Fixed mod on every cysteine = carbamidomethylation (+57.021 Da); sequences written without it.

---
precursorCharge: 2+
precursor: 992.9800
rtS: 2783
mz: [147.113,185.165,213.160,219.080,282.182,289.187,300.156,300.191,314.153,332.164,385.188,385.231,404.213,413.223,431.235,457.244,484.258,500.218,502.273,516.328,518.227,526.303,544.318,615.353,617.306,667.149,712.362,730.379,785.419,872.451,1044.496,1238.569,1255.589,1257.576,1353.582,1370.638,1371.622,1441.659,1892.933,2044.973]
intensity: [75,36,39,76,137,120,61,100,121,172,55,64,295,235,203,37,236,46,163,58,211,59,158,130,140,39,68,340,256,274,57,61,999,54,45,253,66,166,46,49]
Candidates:
1. VISMLADPNGDSPANVDAAK (0.90)
Mods: none; Monoisotopic mass: 1983.9572 Da; Source protein: Ubiquitin-conjugating enzyme E2 G1 (UBE2G1, P62253); Protein positions: 124-143; Observed mass: 1983.945 Da; Order taken from the database: V1-I2, P8-N9, G10-D11, P13-V16
Peak identities:
m/z 147.113: y1 +K
m/z 289.187: y3 +AA
m/z 404.213: y4 +D
m/z 785.419: y8
m/z 872.451: y9 +S
m/z 1044.496: y11 +GD
m/z 1255.589: y13 +PN
m/z 1370.638: y14 +D
m/z 1441.659: y15 +A
m/z 213.160: b2 +VI
m/z 300.191: b3 +S
m/z 431.235: b4 +M
m/z 544.318: b5 +L
m/z 615.353: b6 +A
m/z 730.379: b7 +D
m/z 1238.569: y13-NH3
m/z 1353.582: y14-NH3
m/z 282.182: b3-H2O
m/z 413.223: b4-H2O
m/z 526.303: b5-H2O
m/z 712.362: b7-H2O
m/z 185.165: a2
m/z 219.080: internal-SM
m/z 300.156: internal-LAD
m/z 314.153: internal-ISM-H2O
m/z 332.164: internal-ISM

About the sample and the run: The sample was prepared from Homo sapiens. For these spectra the fragmentation method was HCD.